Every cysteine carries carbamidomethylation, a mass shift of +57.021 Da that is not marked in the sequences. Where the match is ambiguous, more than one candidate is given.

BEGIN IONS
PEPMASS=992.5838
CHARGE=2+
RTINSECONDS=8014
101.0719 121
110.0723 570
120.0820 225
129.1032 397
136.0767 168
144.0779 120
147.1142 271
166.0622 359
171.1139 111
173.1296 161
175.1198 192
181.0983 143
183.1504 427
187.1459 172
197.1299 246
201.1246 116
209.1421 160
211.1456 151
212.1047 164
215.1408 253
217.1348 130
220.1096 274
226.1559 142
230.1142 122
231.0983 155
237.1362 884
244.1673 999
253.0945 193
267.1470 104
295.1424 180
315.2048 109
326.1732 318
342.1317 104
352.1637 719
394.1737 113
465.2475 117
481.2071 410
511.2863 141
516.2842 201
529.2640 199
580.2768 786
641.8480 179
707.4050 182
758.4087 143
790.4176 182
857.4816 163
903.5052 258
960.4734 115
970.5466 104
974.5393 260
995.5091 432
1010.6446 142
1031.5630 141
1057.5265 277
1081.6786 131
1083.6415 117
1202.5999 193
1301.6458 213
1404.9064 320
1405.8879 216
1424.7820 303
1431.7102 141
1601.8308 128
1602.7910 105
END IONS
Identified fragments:
147.1142: y1
244.1673: y2
1010.6446: y10
1081.6786: y11
1404.9064: y14
237.1362: b2
352.1637: b3
465.2475: b4
580.2768: b5
790.4176: b7
903.5052: b8
974.5393: b9
1031.5630: b10
516.2842: b10 2+
707.4050: b14 2+
129.1032: y1-H2O
226.1559: y2-H2O
641.8480: b13-H2O 2+
209.1421: a2
183.1504: PL-CO internal
211.1456: PL internal
253.0945: HD internal
326.1732: LDP internal
481.2071: HDLD internal
110.0723: H immonium
Possible sequences:
  VHDLDPLLAGPTAIITIPK	very strong, 99%
Calculated monoisotopic mass: 1983.1405 Da; Error: +6.3 ppm; Intensity explained: 56%; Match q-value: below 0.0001; Protein: Mitochondrial 54S ribosomal protein YmL11 (CAALFM_C404820CA, Q5A693); Residues: 140-158; Species: Candida albicans; Order taken from the database: V1-H2, P6-L7, P11-I14, I15-I17
Probable co-eluting peptide: ITEESPEDLIVEIGGSAPK/2 at m/z 992.51, with b2 215.1408, y3 315.2048, y8 758.4087, y9 857.4816, y14 1424.7820

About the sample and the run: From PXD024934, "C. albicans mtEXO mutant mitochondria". Species: Candida albicans. Experimental condition: material: isolated mitochondria; extract: FASP trypsin digest. The digestion used trypsin. Acquisition: HCD on LTQ Orbitrap Elite.